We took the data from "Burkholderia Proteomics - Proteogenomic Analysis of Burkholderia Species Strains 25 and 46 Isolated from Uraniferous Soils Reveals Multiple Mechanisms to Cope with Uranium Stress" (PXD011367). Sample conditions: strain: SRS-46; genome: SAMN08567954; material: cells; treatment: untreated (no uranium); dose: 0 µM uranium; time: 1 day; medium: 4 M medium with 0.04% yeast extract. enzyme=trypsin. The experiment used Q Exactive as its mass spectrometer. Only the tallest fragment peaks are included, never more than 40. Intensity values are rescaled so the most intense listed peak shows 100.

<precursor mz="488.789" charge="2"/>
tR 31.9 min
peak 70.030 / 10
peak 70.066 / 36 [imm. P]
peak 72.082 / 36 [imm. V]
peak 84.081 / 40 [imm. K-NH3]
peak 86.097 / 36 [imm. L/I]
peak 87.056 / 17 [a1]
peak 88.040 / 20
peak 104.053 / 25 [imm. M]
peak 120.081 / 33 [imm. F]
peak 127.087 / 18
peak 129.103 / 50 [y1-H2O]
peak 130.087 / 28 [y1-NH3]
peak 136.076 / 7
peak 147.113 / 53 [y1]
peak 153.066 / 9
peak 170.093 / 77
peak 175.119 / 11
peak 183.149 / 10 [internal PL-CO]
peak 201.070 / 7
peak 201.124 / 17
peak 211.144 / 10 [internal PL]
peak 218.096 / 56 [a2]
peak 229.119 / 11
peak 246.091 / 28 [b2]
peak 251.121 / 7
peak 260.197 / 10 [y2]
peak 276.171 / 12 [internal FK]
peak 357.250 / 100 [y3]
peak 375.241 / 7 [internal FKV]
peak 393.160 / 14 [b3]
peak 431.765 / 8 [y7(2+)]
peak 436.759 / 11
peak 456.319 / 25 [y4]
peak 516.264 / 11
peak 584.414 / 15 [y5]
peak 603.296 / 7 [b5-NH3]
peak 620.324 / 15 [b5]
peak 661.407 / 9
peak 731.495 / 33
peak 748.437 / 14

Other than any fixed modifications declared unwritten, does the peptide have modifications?
No, nothing to report.

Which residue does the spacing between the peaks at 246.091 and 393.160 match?
The separation is 147.069, consistent with phenylalanine (F) at residue mass 147.068.

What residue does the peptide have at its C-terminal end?
That is lysine (K).

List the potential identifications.
NMFKVPLK - 99%

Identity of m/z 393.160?
m/z 393.160 represents b3, namely the first 3 residues (NMF), charge 1+.

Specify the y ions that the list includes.
y1, y2, y3, y4, y5 and y7.

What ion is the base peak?
The ion observed at m/z 357.250 is y3. It represents the last 3 residues (PLK), charge 1+.

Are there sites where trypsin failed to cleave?
1, after K4.